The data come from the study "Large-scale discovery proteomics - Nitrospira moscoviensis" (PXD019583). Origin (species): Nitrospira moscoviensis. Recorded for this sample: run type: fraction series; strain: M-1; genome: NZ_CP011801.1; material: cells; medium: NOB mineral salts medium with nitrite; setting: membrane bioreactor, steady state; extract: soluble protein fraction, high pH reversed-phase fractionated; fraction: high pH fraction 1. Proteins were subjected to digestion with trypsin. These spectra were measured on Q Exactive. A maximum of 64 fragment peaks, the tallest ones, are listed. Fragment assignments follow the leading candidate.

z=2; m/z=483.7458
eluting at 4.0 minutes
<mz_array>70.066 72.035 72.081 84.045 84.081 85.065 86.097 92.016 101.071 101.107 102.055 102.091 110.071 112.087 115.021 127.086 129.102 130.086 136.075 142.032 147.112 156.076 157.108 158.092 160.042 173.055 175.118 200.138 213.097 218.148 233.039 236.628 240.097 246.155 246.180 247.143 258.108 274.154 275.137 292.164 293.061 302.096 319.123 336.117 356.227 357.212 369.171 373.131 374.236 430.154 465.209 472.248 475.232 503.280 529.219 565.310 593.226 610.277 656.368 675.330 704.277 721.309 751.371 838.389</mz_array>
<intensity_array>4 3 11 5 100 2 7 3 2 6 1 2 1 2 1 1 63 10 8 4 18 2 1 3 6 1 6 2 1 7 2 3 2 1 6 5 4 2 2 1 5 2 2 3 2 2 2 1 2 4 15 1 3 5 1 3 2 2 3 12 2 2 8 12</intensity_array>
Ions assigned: 72.081 [imm(V)], 84.045 [imm(E-18)], 84.081 [imm(K-17)], 101.071 [imm(Q)], 101.107 [a1], 102.055 [imm(E)], 129.102 [y1-18], 130.086 [y1-17], 136.075 [imm(Y)], 147.112 [y1], 246.180 [y2], 274.154 [b2-18], 275.137 [b2-17], 292.164 [b2], 302.096 [int. GDE], 336.117 [int. YGD], 356.227 [y3-18], 357.212 [y3-17], 373.131 [int. DEQ], 374.236 [y3], 430.154 [int. GDEQ], 475.232 [parent-17^2], 503.280 [y4], 675.330 [y6], 721.309 [b6], 838.389 [y7]
Candidate peptides: {"KYGDEQVK": 0.99}
PTMs: none | Mass error: -4.9 ppm | Explained intensity: 70% | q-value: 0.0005 | Protein's organism: Nitrospira moscoviensis | Neutral mass: 965.477 Da